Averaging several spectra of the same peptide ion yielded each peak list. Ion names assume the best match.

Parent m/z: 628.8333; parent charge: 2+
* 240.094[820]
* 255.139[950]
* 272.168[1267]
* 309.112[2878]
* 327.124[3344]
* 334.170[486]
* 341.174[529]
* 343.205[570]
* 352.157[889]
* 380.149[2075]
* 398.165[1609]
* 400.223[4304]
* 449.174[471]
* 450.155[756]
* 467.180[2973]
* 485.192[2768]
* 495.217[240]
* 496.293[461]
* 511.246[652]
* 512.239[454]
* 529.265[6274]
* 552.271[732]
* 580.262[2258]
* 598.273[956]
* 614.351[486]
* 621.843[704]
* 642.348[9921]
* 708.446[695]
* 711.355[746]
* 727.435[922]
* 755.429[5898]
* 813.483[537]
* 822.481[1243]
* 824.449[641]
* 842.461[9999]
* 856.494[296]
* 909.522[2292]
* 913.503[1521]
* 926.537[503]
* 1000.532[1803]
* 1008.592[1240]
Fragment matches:
* 272.168 = y2 +PR
* 343.205 = y3 +A
* 400.223 = y4 +G
* 529.265 = y5 +E
* 642.348 = y6 +L
* 755.429 = y7 +L
* 842.461 = y8 +S
* 913.503 = y9 +A
* 1000.532 = y10 +S
* 255.139 = y2-NH3
* 512.239 = y5-NH3
* 824.449 = y8-H2O
* 240.094 = b2-NH3
* 327.124 = b3-NH3
* 398.165 = b4-NH3
* 485.192 = b5-NH3
* 598.273 = b6-NH3
* 711.355 = b7-NH3
ID: QQSASLLEGAPR, probability 99%
Mods: none
Theoretical neutral mass: 1255.6521 Da
Intensity explained: 69%
Cleavages seen: 9 of 11
Stretches of unproven order: P11-R12

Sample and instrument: The sample is from Zea mays. For these spectra the fragmentation method was CID.